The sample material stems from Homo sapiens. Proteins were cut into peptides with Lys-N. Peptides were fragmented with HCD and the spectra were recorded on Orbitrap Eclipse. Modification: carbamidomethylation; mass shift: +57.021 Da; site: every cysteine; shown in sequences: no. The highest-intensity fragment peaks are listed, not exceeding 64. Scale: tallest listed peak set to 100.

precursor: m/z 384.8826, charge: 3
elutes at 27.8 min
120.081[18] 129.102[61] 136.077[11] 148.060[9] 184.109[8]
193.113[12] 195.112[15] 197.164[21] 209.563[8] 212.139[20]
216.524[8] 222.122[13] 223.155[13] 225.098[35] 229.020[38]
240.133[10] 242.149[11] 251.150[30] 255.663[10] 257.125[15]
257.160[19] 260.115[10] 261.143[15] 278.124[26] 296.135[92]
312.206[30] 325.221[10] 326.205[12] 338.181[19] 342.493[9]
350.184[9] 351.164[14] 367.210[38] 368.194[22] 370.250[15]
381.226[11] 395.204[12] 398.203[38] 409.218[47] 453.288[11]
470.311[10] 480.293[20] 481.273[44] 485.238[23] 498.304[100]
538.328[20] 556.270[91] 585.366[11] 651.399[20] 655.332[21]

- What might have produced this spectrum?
  KQQLVASHLE
Certainty: almost certain

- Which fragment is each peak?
  b2-H2O++ 120.081, y1 148.060, b3-H2O++ 184.109, b3++ 193.113, HL-CO internal 223.155, SH internal 225.098, b2-NH3 240.133, QL internal 242.149, HL internal 251.150, QQ internal 257.125, b2 257.160, y2 261.143, ASH-H2O internal 278.124, ASH internal 296.135, SHL internal 338.181, b3-H2O 367.210, b3-NH3 368.194, VASH internal 395.204, y3 398.203, ASHL internal 409.218, b4-H2O 480.293, b4-NH3 481.273, y4 485.238, b4 498.304, y5 556.270, y6 655.332

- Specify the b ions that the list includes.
  b2, b3 and b4.

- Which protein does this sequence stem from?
  Dynactin subunit 2 (DCTN2, Q13561), residues 146 to 155.

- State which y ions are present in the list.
  y1, y2, y3, y4, y5 and y6.